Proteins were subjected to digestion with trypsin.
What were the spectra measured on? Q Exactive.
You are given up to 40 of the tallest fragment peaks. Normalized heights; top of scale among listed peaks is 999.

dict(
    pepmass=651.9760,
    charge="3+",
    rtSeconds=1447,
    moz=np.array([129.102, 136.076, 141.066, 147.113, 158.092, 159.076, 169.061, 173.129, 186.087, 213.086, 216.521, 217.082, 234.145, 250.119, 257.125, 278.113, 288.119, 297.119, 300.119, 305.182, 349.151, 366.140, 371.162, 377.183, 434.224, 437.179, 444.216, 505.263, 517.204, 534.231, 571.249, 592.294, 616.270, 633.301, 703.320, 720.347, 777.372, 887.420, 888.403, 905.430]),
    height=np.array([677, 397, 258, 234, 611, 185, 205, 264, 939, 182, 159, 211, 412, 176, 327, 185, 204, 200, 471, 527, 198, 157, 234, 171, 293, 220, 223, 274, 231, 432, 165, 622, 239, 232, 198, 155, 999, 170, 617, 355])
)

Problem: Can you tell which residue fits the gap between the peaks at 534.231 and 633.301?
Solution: The observed gap, 99.070, agrees with the residue mass of valine (V), 99.068.

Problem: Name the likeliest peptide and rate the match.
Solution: NAANYVSETVQGQSAEASK (almost certain)

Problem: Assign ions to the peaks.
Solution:
147.113 → y1
234.145 → y2
305.182 → y3
434.224 → y4
505.263 → y5
592.294 → y6
720.347 → y7
777.372 → y8
905.430 → y9
186.087 → b2
257.125 → b3
534.231 → b5
633.301 → b6
129.102 → y1-H2O
703.320 → y7-NH3
887.420 → y9-H2O
888.403 → y9-NH3
444.216 → y9-H2O²⁺
169.061 → b2-NH3
517.204 → b5-NH3
616.270 → b6-NH3
158.092 → a2
141.066 → int SA-H2O
159.076 → int SA
217.082 → int SE
250.119 → int NY-CO
278.113 → int NY
288.119 → int SAE
349.151 → int ANY
377.183 → int NYV
136.076 → Y immonium

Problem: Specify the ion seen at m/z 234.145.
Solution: Peak at m/z 234.145, assigned y2: the last 2 residues (SK), charge 1+.

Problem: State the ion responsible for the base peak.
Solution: The identity of the m/z 777.372 peak is y8: the last 8 residues (GQSAEASK), charge 1+.

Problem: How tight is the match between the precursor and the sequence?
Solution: Taking 651.9765 as the calculated m/z, the error equals -0.7 ppm.